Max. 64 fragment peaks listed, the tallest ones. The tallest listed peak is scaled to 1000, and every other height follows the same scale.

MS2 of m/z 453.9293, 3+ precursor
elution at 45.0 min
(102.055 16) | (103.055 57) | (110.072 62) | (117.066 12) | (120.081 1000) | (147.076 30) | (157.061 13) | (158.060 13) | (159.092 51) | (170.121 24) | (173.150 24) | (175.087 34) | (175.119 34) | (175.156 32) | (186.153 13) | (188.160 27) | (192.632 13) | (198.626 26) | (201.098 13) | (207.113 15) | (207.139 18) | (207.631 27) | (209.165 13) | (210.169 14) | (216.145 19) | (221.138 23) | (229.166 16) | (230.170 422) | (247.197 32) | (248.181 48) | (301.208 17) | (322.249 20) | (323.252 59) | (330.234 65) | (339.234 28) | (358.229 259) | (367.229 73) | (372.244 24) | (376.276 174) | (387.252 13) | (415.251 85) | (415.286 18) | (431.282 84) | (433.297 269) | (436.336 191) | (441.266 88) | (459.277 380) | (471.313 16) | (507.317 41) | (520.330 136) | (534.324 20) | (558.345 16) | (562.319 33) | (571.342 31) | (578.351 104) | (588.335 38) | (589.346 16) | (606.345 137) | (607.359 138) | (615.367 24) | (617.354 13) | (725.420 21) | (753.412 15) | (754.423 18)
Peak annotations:
mz,ion
376.276,y1
433.297,y2
520.330,y3
607.359,y4
754.423,y5
358.229,b1
459.277,b2
606.345,b3
753.412,b4
415.286,y2-H2O
589.346,y4-H2O
441.266,b2-H2O
588.335,b3-H2O
330.234,a1
431.282,a2
578.351,a3
725.420,a4
120.081,immonium F
230.170,tag ion
Best match: [TMT6plex]-QTFFSSGK[TMT6plex]
Certainty: very strong, 99%
Runners-up: nothing close
Monoisotopic mass: 1358.7600 Da
Explained intensity: 70%
Bond coverage: 7 of 7
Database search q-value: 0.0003
Observed mass: 1358.766 Da

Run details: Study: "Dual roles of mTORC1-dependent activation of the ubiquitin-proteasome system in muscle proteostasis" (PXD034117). Source organism: Mus musculus. Experimental condition: material: skeletal muscle. Proteins were digested with trypsin. Mass spectrometer: Q Exactive HF.